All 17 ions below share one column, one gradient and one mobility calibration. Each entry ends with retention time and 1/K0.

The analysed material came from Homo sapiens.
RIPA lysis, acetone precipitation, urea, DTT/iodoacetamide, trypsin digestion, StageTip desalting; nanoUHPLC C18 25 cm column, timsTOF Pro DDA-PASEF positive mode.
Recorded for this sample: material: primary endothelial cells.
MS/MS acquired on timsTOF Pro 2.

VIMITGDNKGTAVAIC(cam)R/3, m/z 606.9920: 28.4 min, 1/K0 0.889
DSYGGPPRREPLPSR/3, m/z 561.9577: 11.8 min, 1/K0 0.803
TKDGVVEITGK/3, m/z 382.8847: 12.2 min, 1/K0 0.746
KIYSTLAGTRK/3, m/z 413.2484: 9.0 min, 1/K0 0.738
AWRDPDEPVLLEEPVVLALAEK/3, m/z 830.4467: 60.2 min, 1/K0 0.950
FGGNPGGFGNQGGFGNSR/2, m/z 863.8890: 23.9 min, 1/K0 1.053
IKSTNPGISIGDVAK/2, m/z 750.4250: 23.2 min, 1/K0 1.026
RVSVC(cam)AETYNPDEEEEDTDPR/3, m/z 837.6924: 17.4 min, 1/K0 0.939
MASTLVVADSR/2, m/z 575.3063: 19.8 min, 1/K0 0.893
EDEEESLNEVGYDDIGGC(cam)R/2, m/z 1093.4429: 28.8 min, 1/K0 1.148
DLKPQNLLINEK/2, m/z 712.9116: 31.3 min, 1/K0 1.006
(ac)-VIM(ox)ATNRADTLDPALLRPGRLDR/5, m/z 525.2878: 37.7 min, 1/K0 0.849
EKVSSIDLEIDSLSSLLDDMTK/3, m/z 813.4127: 62.5 min, 1/K0 0.982
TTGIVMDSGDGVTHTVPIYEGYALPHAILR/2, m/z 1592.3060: 52.1 min, 1/K0 1.489
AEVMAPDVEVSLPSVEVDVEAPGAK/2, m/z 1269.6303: 54.5 min, 1/K0 1.296
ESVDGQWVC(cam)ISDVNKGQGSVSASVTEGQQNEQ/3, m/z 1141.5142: 36.3 min, 1/K0 1.101
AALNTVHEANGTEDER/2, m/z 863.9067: 9.3 min, 1/K0 1.076